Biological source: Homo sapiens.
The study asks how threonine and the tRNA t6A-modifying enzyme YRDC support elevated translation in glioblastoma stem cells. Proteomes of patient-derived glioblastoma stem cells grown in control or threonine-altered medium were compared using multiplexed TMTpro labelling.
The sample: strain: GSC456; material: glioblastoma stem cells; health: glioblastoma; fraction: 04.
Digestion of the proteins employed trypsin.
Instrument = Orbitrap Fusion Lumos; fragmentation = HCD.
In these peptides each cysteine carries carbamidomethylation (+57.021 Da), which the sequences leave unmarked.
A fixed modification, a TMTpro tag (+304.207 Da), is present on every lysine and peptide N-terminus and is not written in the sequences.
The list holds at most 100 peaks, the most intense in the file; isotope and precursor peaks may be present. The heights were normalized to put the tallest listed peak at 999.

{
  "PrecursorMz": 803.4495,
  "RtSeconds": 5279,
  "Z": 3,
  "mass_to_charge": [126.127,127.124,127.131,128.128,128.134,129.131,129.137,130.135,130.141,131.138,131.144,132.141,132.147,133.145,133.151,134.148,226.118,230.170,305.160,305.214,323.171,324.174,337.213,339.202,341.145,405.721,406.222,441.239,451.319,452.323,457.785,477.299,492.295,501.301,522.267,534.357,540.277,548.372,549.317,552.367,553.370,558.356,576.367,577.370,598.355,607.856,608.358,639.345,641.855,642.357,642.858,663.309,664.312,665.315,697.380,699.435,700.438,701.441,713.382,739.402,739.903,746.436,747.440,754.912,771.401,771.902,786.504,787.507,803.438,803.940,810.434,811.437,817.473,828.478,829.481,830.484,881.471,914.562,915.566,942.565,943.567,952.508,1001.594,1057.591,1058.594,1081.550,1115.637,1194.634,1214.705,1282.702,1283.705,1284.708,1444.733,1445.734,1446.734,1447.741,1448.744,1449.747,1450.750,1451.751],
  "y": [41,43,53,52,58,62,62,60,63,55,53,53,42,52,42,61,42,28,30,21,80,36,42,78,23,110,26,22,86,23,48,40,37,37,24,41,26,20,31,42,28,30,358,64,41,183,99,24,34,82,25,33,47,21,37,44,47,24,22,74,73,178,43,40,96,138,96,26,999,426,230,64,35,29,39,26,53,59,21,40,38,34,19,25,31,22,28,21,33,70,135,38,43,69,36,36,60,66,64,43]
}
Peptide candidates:
* ATVPLQSNVIEAAPDM(ox)K (confidence 99%)
Elemental formula: C93[13C]14H180N22[15N]4O33S; Share of listed intensity explained: 42%; Protein: DnaJ homolog subfamily C member 13 (DNAJC13, O75165); Position in protein: 953-969; Species: Homo sapiens; Order not shown by the fragments: A1-T2, P4-L5
Marked peaks: 126.127 reporter, 127.124 reporter, 127.131 reporter, 128.128 reporter, 128.134 reporter, 129.131 reporter, 129.137 reporter, 130.135 reporter, 130.141 reporter, 131.138 reporter, 131.144 reporter, 132.141 reporter, 132.147 reporter, 133.145 reporter, 133.151 reporter, 134.148 reporter, 305.214 intact tag, 339.202 int(PLQ), 405.721 y4 2+, 406.222 y4 2+ iso1, 441.239 y5 2+, 451.319 y1, 452.323 y1 iso1, 477.299 b2, 534.357 y2-CH4SO, 540.277 int(PLQSN), 548.372 a3, 558.356 b3-H2O, 576.367 b3, 577.370 b3 iso1, 598.355 y2, 639.345 int(PLQSNV), 713.382 y3, 746.436 y4-CH4SO, 747.440 y4-CH4SO iso1, 786.504 b5, 787.507 b5 iso1, 810.434 y4, 811.437 y4 iso1, 817.473 y5-CH4SO, 881.471 y5, 914.562 b6, 915.566 b6 iso1, 952.508 y6, 1001.594 b7, 1081.550 y7, 1115.637 b8, 1194.634 y8, 1214.705 b9